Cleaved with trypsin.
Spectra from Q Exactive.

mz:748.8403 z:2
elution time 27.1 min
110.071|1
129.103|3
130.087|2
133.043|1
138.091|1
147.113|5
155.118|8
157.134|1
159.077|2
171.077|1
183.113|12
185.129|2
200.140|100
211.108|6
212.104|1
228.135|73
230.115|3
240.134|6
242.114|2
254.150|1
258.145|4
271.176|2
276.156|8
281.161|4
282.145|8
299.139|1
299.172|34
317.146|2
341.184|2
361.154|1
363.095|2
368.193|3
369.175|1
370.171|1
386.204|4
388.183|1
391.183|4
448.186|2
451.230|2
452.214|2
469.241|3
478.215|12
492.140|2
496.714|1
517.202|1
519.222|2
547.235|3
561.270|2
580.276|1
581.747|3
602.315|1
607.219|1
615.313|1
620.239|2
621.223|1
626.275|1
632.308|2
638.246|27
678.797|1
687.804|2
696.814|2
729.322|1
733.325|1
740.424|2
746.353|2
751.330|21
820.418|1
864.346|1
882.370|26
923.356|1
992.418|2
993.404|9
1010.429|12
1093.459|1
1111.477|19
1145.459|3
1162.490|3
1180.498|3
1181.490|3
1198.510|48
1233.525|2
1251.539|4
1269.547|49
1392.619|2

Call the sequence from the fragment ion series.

Precursor m/z 748.8403 at 2+ works out to 1495.666 Da neutral mass.

y ladder from the C-terminus, baseline water + proton = 19.018:
y1 147.113: +128.095 = K
y2 276.156: +129.043 = E
y3 391.183: +115.027 = D
y4 478.215: +87.032 = S
y5 638.246: +160.031 = C(+57.02)
y6 751.330: +113.084 = L/I
y7 882.370: +131.040 = M
y8 1010.429: +128.059 = Q
y9 1111.477: +101.048 = T
y10 1198.510: +87.033 = S
y11 1269.547: +71.037 = A
Interval from the last y ion to the full peptide (MH+): 227.13 = possibly A + R, or L/I + N, or Q + V (order not shown)

b series, read from the N-terminus, beginning at a proton (1.007):
b2 228.135: +227.128 = possibly A + R, or L/I + N, or Q + V (order not shown)
b3 299.172: +71.037 = A
b4 386.204: +87.032 = S
b6 615.313: +229.109 = possibly Q + T (order not shown)
b7 746.353: +131.040 = M

What the steps support is [227.128 Da]ASTQMLC[+57.0215]SDEK; they leave the rest open. Each L may be isoleucine.

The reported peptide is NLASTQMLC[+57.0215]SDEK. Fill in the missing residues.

Gap 227.128 -> NL (227.127)
Total: 1495.665 Da calculated, 1495.666 Da from the precursor.

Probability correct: 99%
Peak identities: a2 = 200.140, b2 = 228.135, y11 = 1269.547, y10 = 1198.510, b3 = 299.172, y5 = 638.246, y7 = 882.370, y6 = 751.330, y9 = 1111.477, y8 = 1010.429, y4 = 478.215, y8-NH3 = 993.404, b3-NH3 = 282.145, y2 = 276.156, b2-NH3 = 211.108, y1 = 147.113, b3-H2O = 281.161, y2-H2O = 258.145, y3 = 391.183, b4 = 386.204, y11-H2O = 1251.539, b4-H2O = 368.193, internal-TQ = 230.115, y9-H2O(2+) = 547.235, y1-H2O = 129.103, y10-NH3 = 1181.490, b5-H2O = 469.241, y10-H2O = 1180.498, internal-AS = 159.077, y5-H2O = 620.239, internal-STQM = 448.186, internal-LA = 185.129, y8-H2O = 992.418, y1-NH3 = 130.087, a3 = 271.176, internal-C[+57.0215]SD = 363.095, internal-C[+57.0215]SDE = 492.140, internal-STQ = 317.146, b7 = 746.353, y9-H2O = 1093.459, b6 = 615.313, internal-TQ-H2O = 212.104, b4-NH3 = 369.175, internal-LA-CO = 157.134, internal-TQM = 361.154, y8-H2O(2+) = 496.714, internal-STQ-H2O = 299.139, internal-ASTQ = 388.183, b7-NH3 = 729.322, immonium C(cam) = 133.043, y11-H2O(2+) = 626.275, y5-NH3 = 621.223, y6-H2O = 733.325